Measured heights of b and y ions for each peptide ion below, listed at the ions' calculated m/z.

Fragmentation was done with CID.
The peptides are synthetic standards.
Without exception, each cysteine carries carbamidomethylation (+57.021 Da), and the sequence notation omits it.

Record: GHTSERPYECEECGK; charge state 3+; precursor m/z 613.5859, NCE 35
195.088 <13> <b2>
296.135 <3> <b3>
364.165 <6> <y3>
493.208 <3> <y4>
586.223 <3> <y9²⁺>
664.274 <2> <y10²⁺>
673.775 <2> <b11²⁺>
738.296 <2> <b12²⁺>
772.311 <100> <y12²⁺>
782.281 <3> <y6>
818.312 <1> <b13²⁺>
822.835 <89> <y13²⁺>
846.823 <5> <b14²⁺>
1171.439 <1> <y9>

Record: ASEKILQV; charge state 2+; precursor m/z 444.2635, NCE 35
159.076 <7> <b2>
246.145 <17> <y2>
288.119 <2> <b3>
359.229 <10> <y3>
385.724 <100> <b7²⁺>
408.745 <5> <y7²⁺>
416.214 <7> <b4>
472.313 <3> <y4>
529.298 <10> <b5>
600.408 <5> <y5>
642.382 <39> <b6>
729.451 <15> <y6>
770.441 <59> <b7>
816.483 <1> <y7>

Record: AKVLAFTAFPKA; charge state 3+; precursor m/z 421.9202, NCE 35
200.139 <9> <b2>
218.150 <2> <y2>
231.639 <11> <y4²⁺>
242.168 <6> <b5²⁺>
267.158 <12> <y5²⁺>
299.208 <3> <b3>
315.203 <56> <y3>
317.682 <39> <y6²⁺>
366.226 <64> <b7²⁺>
391.216 <18> <y7²⁺>
401.745 <100> <b8²⁺>
412.292 <32> <b4>
462.271 <75> <y4>
475.279 <52> <b9²⁺>
483.329 <15> <b5>
523.805 <12> <b10²⁺>
532.811 <5> <y10²⁺>
533.308 <47> <y5>
587.853 <16> <b11²⁺>
596.858 <1> <y11²⁺>
630.397 <19> <b6>
634.356 <17> <y6>
731.445 <14> <b7>
802.482 <5> <b8>

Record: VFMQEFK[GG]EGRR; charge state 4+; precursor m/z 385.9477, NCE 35
194.624 <7> <y3²⁺>
247.144 <9> <b2>
302.835 <2> <y6³⁺>
378.185 <2> <b3>
380.215 <5> <y5²⁺>
432.216 <100> <y9³⁺>
453.749 <10> <y6²⁺>
481.238 <63> <y10³⁺>
506.243 <1> <b4>
518.270 <10> <y7²⁺>
577.271 <1> <b8²⁺>
582.299 <15> <y8²⁺>
635.286 <2> <b5>
647.820 <3> <y9²⁺>

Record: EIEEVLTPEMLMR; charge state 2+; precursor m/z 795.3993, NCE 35
306.159 <2> <y2>
372.177 <2> <b3>
419.243 <2> <y3>
501.219 <7> <b4>
550.284 <2> <y4>
600.288 <27> <b5>
674.336 <4> <y11²⁺>
679.327 <1> <y5>
713.372 <42> <b6>
776.379 <100> <y6>
814.419 <30> <b7>
877.427 <88> <y7>
990.511 <70> <y8>
1089.579 <12> <y9>
1171.555 <3> <b10>
1218.622 <6> <y10>
1284.639 <4> <b11>
1347.665 <2> <y11>
1415.680 <3> <b12>

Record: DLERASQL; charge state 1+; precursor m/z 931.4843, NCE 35
358.161 <1> <b3>
514.262 <9> <b4>
574.331 <25> <y5>
585.299 <4> <b5>
672.331 <3> <b6>
703.373 <11> <y6>
800.390 <17> <b7>
816.457 <100> <y7>

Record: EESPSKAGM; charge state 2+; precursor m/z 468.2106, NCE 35
150.058 <11> <y1>
207.080 <20> <y2>
259.092 <9> <b2>
278.117 <22> <y3>
295.652 <100> <y6²⁺>
339.168 <42> <y7²⁺>
346.124 <4> <b3>
406.212 <13> <y4>
493.244 <18> <y5>
590.297 <49> <y6>
677.329 <24> <y7>

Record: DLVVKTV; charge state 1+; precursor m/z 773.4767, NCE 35
229.118 <15> <b2>
328.187 <85> <b3>
347.229 <29> <y3>
427.255 <71> <b4>
446.297 <24> <y4>
545.366 <5> <y5>
555.350 <21> <b5>
656.398 <100> <b6>
658.450 <15> <y6>

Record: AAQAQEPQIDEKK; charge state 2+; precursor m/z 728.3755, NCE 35
271.140 <8> <b3>
275.208 <5> <y2>
342.177 <9> <b4>
404.250 <9> <y3>
470.236 <5> <b5>
493.761 <2> <y8²⁺>
519.277 <19> <y4>
557.791 <1> <y9²⁺>
593.309 <12> <y10²⁺>
599.278 <20> <b6>
632.361 <7> <y5>
657.338 <15> <y11²⁺>
692.857 <10> <y12²⁺>
696.331 <1> <b7>
760.420 <2> <y6>
824.390 <3> <b8>
857.473 <100> <y7>
937.474 <12> <b9>
986.515 <35> <y8>
1052.501 <8> <b10>
1114.574 <15> <y9>
1181.543 <8> <b11>
1185.611 <23> <y10>
1309.638 <3> <b12>

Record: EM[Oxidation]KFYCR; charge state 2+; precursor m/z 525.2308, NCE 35
175.119 <4> <y1>
277.085 <7> <b2>
323.144 <4> <y4²⁺>
335.150 <13> <y2>
387.192 <37> <y5²⁺>
460.710 <100> <y6²⁺>
498.213 <50> <y3>
552.249 <7> <b4>
645.281 <65> <y4>
773.376 <39> <y5>
875.343 <4> <b6>

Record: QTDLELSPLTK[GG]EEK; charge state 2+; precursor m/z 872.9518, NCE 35
276.155 <2> <y2>
345.140 <3> <b3>
405.198 <4> <y3>
458.225 <6> <b4>
479.764 <3> <y7²⁺>
523.280 <2> <y8²⁺>
579.822 <2> <y9²⁺>
587.267 <9> <b5>
644.343 <6> <y10²⁺>
647.336 <11> <y4>
670.856 <1> <b11²⁺>
700.351 <17> <b6>
735.378 <2> <b12²⁺>
748.384 <15> <y5>
758.399 <9> <y12²⁺>
787.383 <14> <b7>
799.899 <5> <b13²⁺>
808.923 <7> <y13²⁺>
861.468 <4> <y6>
958.520 <100> <y7>
997.520 <3> <b9>
1045.552 <88> <y8>
1098.568 <2> <b10>
1158.636 <41> <y9>
1287.679 <16> <y10>
1340.706 <3> <b11>
1400.763 <3> <y11>
1469.748 <2> <b12>
1515.790 <3> <y12>
1598.791 <2> <b13>

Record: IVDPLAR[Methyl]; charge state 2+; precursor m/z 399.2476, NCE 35
213.160 <36> <b2>
293.171 <4> <y5²⁺>
328.187 <18> <b3>
470.309 <24> <y4>
585.336 <100> <y5>
684.404 <4> <y6>

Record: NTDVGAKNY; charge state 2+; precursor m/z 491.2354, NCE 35
182.081 <30> <y1>
216.098 <43> <b2>
296.124 <18> <y2>
331.125 <25> <b3>
383.690 <2> <y7²⁺>
400.698 <23> <b8²⁺>
424.219 <30> <y3>
430.193 <50> <b4>
434.214 <9> <y8²⁺>
552.278 <100> <y5>
558.252 <21> <b6>
651.346 <34> <y6>
686.347 <20> <b7>
766.373 <62> <y7>
800.390 <58> <b8>
867.421 <2> <y8>